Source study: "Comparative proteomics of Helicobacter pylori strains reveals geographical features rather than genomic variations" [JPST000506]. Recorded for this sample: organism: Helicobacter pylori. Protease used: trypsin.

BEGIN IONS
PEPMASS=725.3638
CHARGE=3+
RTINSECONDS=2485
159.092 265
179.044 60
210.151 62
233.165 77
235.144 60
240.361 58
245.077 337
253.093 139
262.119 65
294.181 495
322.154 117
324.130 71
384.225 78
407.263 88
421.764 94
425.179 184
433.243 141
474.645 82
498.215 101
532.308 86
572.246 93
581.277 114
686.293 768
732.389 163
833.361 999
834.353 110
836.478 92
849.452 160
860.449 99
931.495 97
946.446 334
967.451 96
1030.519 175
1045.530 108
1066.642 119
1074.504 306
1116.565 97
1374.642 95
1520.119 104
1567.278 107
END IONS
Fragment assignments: 433.243 (y4); 532.308 (y5); 732.389 (y7); 860.449 (y8); 931.495 (y9); 1045.530 (y10); 1116.565 (y11); 245.077 (b2)
Ranked matches:
#1 DEISAIQGMIANAQEAVAQSK: 90%
Modified residues: none
Explained intensity: 16%
From protein: Adhesin (babA, Q6DSZ5)
Organism: Helicobacter pylori
Measured neutral mass: 2173.070 Da